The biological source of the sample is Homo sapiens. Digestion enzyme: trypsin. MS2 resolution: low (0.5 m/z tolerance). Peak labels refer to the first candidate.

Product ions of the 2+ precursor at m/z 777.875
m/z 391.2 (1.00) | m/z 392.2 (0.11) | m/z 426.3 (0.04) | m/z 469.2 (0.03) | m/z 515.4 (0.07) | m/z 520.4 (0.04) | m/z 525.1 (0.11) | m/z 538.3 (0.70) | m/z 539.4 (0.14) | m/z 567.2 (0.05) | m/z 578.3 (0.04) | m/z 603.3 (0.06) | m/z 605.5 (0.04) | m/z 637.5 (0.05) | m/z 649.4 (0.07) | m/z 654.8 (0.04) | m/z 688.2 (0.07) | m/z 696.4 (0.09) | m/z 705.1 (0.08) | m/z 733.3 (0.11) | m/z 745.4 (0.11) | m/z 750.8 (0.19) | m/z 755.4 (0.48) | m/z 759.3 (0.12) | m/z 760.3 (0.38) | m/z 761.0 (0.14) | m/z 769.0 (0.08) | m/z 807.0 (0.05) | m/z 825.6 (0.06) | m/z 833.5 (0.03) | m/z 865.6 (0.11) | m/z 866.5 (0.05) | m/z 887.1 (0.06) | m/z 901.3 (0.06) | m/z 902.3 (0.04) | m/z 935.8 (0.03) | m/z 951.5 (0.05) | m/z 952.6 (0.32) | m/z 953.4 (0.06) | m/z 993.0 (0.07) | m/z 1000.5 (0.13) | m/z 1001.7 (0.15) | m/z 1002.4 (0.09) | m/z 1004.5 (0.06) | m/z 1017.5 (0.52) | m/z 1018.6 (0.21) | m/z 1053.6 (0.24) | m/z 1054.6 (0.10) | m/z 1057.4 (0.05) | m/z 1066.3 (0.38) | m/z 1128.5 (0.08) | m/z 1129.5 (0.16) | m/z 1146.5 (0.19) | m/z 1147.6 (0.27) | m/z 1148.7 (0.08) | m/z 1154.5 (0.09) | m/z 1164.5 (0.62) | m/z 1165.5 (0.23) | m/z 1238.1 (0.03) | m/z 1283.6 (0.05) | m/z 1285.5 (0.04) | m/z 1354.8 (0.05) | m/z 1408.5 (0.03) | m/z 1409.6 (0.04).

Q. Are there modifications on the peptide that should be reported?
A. No reportable modification.

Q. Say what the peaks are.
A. {"y3 +PFK": 391.2, "y4 +F": 538.3, "y5 +V": 637.5, "y7 +NN": 865.6, "y8 +S": 952.6, "y9 +T": 1053.6, "y10 +T": 1154.5, "y11 +E": 1283.6, "b6": 603.3, "b10": 1017.5, "b11 +F": 1164.5, "b13 +PF": 1408.5, "b9-NH3": 901.3, "b11-H2O": 1146.5, "b11-NH3": 1147.6, "y6-H2O or y13-H2O++": 733.3, "precursor-H2O++": 769.0, "y3 isotope": 392.2, "y4 isotope": 539.4, "y7 isotope": 866.5, "b9-NH3 isotope": 902.3, "y8 isotope": 953.4, "b10 isotope": 1018.6, "y9 isotope": 1054.6, "b11-NH3 isotope": 1148.7, "b11 isotope": 1165.5}

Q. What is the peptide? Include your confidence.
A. AAEETTSNNVFPFK
Posterior probability: 99%
Also possible: -